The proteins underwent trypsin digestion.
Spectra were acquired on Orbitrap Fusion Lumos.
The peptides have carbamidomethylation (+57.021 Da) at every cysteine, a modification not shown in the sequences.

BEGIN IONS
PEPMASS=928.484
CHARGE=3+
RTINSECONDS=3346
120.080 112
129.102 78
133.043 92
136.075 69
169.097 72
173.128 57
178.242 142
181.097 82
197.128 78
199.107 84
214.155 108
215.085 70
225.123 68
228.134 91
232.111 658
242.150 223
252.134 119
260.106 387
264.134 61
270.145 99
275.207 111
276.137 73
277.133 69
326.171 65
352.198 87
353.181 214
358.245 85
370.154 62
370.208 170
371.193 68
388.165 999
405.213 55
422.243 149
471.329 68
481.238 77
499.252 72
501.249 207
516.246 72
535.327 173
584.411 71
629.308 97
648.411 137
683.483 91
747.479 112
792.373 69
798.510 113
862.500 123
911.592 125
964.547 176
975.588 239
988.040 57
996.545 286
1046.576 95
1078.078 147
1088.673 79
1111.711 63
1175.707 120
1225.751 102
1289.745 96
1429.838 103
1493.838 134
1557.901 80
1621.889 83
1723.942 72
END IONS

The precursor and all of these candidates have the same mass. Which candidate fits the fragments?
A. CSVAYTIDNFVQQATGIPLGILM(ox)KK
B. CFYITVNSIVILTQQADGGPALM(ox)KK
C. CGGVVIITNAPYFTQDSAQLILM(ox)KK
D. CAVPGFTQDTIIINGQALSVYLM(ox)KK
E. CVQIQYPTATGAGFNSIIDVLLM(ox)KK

CVQIQYPTATGAGFNSIIDVLLM(ox)KK, choice E.

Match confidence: 0.99
Peak assignments: 120.080: immonium F, 129.102: y1-H2O, 133.043: a1, 136.075: immonium Y, 181.097: int PT-H2O, 199.107: int PT, 214.155: int QI-CO, 228.134: int VQ, 232.111: a2, 242.150: int QI, 252.134: int PTA-H2O, 260.106: b2, 270.145: int PTA, 275.207: y2, 276.137: int M(ox)K, 358.245: y3-CH4SO, 370.154: b3-H2O, 370.208: int QIQ, 371.193: int PTAT, 388.165: b3, 405.213: y3-NH3, 422.243: y3, 471.329: y4-CH4SO, 499.252: int PTATGA, 501.249: b4, 535.327: y4, 584.411: y5-CH4SO, 629.308: b5, 648.411: y5, 683.483: y6-CH4SO, 747.479: y6, 792.373: b6, 798.510: y7-CH4SO, 862.500: y7, 911.592: y8-CH4SO, 964.547: y19-CH4SO++, 975.588: y8, 988.040: y19-NH3++, 996.545: y19++, 1078.078: y20++, 1088.673: y9, 1111.711: y10-CH4SO, 1175.707: y10, 1225.751: y11-CH4SO, 1289.745: y11, 1429.838: y13-CH4SO, 1493.838: y13, 1557.901: y15-CH4SO, 1621.889: y15